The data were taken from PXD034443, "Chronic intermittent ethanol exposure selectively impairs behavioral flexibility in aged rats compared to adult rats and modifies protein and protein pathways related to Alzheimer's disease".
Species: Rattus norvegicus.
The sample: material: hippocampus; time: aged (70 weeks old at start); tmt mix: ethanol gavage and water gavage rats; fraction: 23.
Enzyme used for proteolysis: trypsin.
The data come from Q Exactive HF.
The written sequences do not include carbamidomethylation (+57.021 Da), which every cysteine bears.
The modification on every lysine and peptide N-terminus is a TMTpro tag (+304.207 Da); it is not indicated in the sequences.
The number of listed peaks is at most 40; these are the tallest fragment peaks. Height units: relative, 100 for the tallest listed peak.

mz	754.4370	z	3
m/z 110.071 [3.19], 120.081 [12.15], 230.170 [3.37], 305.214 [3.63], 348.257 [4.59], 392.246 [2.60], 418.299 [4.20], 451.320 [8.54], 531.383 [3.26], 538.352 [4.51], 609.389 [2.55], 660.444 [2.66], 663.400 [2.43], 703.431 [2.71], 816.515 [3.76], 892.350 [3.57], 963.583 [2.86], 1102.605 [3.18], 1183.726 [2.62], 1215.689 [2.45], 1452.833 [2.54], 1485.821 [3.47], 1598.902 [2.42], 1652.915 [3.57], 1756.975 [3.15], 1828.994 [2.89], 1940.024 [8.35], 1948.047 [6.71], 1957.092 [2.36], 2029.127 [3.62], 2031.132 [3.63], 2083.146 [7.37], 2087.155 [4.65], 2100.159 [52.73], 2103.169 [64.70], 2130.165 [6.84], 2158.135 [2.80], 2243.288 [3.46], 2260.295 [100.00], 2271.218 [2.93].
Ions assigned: 451.320 = y1, 609.389 = y3, 1102.605 = y8, 1215.689 = y9, 1485.821 = y12, 1598.902 = y13, 1756.975 = y15, 392.246 = b1, 663.400 = b4, 1652.915 = b14, 305.214 = tag ion
Top candidate: SLSALGNVISALAEGTK, carrying a sodium ion in place of a proton (+21.982 Da) at an undetermined site (confidence 40%); anything else (confidence 60%)
Neutral mass: 2260.289 Da